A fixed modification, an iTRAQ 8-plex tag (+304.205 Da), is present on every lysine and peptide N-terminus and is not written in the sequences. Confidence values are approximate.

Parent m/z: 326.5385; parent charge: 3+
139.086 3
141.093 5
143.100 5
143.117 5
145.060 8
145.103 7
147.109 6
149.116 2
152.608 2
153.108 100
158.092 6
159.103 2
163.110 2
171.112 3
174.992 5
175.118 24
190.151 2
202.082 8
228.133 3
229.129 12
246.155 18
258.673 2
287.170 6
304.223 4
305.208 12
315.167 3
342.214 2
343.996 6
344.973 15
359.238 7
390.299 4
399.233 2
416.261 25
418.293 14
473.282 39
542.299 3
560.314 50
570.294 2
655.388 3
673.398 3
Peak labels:
y(1): 175.118
y(2): 246.155
y(3): 359.238
y(4): 416.261
y(5): 473.282
y(6): 560.314
b(1): 418.293
y(1)-17: 158.092
y(2)-17: 229.129
y(3)-17: 342.214
y(4)-17: 399.233
y(6)-18: 542.299
a(1): 390.299
int. GL-28: 143.117
int. SG: 145.060
int. GL: 171.112
int. SGG: 202.082
int. GGL: 228.133
int. SGGL: 315.167
Rank 1: ISGGLAR, very strong, 99%
Modifications: only the fixed ones
Chemical formula: C35[13C]7H76N13[15N]O12
Precursor mass error: -3.6 ppm
Matched intensity: 55%
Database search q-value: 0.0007
From protein: 40S ribosomal protein S25 (PTTT1_LOCUS7394, A0A8J9X164)
Protein's organism: Phaeodactylum tricornutum
Precursor neutral mass: 976.594 Da

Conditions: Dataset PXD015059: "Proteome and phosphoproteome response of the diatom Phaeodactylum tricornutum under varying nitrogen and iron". The sample was sourced from Phaeodactylum tricornutum. Conditions of this sample: material: cells. The protease used was trypsin. Spectra from LTQ Orbitrap Velos.